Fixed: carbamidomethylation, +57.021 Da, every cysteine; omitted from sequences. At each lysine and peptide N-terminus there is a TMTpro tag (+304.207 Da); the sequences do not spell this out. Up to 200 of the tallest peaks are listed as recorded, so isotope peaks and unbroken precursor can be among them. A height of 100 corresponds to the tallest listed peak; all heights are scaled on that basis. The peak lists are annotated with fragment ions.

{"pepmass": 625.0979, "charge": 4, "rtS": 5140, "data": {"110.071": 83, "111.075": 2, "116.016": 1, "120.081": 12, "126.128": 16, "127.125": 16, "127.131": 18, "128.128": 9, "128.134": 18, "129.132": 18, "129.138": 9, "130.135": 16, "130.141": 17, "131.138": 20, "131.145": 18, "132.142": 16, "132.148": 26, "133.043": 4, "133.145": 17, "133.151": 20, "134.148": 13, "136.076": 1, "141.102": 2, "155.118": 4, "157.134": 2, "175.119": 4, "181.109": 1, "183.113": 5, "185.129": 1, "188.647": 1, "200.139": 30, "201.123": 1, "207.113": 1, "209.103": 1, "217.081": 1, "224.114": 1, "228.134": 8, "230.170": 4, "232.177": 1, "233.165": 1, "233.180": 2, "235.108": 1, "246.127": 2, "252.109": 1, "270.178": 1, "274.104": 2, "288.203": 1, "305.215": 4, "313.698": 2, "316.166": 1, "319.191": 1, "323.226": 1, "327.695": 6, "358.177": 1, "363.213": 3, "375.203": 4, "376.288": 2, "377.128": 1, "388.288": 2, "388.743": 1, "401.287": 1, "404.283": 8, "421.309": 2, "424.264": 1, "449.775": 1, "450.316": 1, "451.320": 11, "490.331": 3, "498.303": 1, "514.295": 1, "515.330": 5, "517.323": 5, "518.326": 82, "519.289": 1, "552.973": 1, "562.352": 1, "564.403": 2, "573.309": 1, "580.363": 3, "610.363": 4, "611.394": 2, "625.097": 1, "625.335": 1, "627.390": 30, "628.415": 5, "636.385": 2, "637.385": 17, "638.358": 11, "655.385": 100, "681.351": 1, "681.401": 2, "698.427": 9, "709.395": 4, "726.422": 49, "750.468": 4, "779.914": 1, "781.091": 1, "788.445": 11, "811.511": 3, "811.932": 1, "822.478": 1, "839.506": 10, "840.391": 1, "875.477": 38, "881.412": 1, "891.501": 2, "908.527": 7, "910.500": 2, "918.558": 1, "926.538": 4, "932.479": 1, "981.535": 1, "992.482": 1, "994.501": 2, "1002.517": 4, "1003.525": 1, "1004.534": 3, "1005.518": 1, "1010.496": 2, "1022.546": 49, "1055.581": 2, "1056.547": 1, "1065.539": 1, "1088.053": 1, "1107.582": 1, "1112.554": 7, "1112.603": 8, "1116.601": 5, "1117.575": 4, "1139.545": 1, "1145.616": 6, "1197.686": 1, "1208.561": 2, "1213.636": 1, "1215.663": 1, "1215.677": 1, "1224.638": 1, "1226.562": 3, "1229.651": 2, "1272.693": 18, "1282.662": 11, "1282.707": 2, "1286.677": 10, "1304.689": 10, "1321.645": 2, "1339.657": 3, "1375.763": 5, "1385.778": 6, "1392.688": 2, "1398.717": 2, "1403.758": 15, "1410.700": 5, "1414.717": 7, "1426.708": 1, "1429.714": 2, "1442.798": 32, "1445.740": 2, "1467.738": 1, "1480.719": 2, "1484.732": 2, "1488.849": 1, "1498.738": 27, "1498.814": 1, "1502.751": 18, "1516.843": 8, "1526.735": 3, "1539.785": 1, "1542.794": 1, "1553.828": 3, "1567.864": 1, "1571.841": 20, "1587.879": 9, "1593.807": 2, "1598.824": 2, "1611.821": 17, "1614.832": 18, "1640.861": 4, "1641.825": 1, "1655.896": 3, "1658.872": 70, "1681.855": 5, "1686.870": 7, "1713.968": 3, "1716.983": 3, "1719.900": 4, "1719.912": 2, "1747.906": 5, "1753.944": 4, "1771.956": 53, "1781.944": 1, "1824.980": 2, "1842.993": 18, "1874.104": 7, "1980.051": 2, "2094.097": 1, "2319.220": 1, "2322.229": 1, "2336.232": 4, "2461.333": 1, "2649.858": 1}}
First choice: unknown
Precursor neutral mass: 2496.362 Da

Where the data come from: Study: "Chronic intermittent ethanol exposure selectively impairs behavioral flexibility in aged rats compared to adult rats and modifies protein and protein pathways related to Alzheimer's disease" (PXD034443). Taxonomy: Rattus norvegicus. Experimental condition: material: hippocampus; time: young adult (8 weeks old at start); tmt mix: ethanol gavage and water gavage rats; fraction: 10. For digestion, trypsin was used. Run on Q Exactive HF.